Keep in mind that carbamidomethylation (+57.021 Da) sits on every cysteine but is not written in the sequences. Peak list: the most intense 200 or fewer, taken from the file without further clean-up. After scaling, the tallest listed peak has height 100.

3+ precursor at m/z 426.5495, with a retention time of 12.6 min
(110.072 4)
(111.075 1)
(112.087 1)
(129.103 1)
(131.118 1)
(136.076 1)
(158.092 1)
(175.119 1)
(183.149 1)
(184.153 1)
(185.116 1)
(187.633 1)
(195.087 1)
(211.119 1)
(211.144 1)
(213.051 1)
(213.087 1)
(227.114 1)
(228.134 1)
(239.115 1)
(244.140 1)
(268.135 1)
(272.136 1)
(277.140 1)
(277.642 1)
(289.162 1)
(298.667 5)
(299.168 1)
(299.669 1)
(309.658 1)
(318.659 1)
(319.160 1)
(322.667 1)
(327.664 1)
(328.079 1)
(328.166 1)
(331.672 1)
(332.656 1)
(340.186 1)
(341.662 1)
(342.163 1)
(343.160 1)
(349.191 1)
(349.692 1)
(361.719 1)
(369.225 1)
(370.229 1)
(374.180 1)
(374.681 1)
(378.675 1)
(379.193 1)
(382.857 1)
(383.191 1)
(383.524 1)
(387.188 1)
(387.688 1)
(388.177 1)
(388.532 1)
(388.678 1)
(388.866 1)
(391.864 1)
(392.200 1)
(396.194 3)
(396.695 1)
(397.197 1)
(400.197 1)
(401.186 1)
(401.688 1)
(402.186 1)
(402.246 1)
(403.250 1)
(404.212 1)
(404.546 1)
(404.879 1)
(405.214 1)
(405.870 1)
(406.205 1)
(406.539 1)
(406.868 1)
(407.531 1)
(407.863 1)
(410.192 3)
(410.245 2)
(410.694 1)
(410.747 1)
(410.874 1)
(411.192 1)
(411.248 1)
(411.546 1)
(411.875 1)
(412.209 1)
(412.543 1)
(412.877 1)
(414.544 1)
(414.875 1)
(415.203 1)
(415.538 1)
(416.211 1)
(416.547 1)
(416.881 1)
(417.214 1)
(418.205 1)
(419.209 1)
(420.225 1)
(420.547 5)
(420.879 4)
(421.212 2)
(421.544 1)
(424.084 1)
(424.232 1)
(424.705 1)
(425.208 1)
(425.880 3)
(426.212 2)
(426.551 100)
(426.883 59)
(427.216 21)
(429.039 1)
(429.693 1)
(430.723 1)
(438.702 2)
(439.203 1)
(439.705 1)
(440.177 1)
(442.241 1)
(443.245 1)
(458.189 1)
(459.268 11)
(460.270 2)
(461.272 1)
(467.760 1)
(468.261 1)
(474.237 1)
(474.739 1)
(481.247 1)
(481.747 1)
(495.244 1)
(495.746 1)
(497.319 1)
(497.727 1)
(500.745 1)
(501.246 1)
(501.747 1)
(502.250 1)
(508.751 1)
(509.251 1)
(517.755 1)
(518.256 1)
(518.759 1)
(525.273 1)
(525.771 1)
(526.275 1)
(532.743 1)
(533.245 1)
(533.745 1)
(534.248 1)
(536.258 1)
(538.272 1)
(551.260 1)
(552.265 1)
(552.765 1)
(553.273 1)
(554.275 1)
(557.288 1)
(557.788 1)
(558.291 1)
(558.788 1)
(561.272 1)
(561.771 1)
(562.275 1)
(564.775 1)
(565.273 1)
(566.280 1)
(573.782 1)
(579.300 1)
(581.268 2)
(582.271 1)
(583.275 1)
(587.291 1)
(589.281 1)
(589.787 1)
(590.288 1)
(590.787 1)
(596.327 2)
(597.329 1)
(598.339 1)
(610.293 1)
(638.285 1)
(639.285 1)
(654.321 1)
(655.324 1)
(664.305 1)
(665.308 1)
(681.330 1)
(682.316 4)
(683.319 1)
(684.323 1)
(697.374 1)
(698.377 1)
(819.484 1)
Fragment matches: y1 = 175.119; y2 = 289.162; y3 = 402.246; y4 = 459.268; y5 = 596.327; y5^2 = 298.667; y6 = 697.374; y6^2 = 349.191; y7^2 = 430.723; y8^2 = 474.237; y9^2 = 517.755; b2 = 244.140; b4 = 418.205; b5 = 581.268; b6 = 682.316; b6^2 = 341.662; b7^2 = 410.192; b8^2 = 438.702; b9^2 = 495.244; b10^2 = 552.265; y1-NH3 = 158.092; y2-NH3 = 272.136; y4-NH3 = 442.241; y5-NH3 = 579.300; y6-H2O^2 = 340.186; y9-H2O^2 = 508.751; y10-NH3^2 = 587.291; b2-NH3 = 227.114; b4-H2O = 400.197; b6-H2O = 664.305; b6-H2O^2 = 332.656; b8-H2O^2 = 429.693; a5 = 553.273; a6 = 654.321; precursor-H2O^3 = 420.547; precursor^3 = 426.551; int HG = 195.087; int TH-CO = 211.119; int LN = 228.134; int TH = 239.115; imm H = 110.072; imm R-NH3 = 112.087; imm Y = 136.076; imm H+i = 111.075; y5^2+i = 299.168; y5^2+2i = 299.669; b6^2+i = 342.163; y6^2+i = 349.692; y3+i = 403.250; b7^2+i = 410.694; b7^2+2i = 411.192; b4+i = 419.209; precursor-H2O^3+i = 420.879; precursor-H2O^3+2i = 421.212; precursor-H2O^3+3i = 421.544; precursor^3+i = 426.883; precursor^3+2i = 427.216; b8^2+i = 439.203; b8^2+2i = 439.705; y4-NH3+i = 443.245; y4+i = 460.270; y4+2i = 461.272; y8^2+i = 474.739; b9^2+i = 495.746; y9-H2O^2+i = 509.251; y9^2+i = 518.256; y9^2+2i = 518.759; b10^2+i = 552.765; a5+i = 554.275; b5+i = 582.271; b5+2i = 583.275; y5+i = 597.329; a6+i = 655.324; b6-H2O+i = 665.308; b6+i = 683.319; b6+2i = 684.323; y6+i = 698.377
Candidate: SRSSYTHGLNR
Estimated probability: 99%
Molecular formula: C52H84N20O18
Theoretical neutral mass: 1276.6272 Da
Precursor error: -0.4 ppm
Measured neutral mass: 1276.627 Da
Stretches of unproven order: S1-R2

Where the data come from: The sample: run type: standard. Ions fragmented via HCD. Material: synthetic peptides.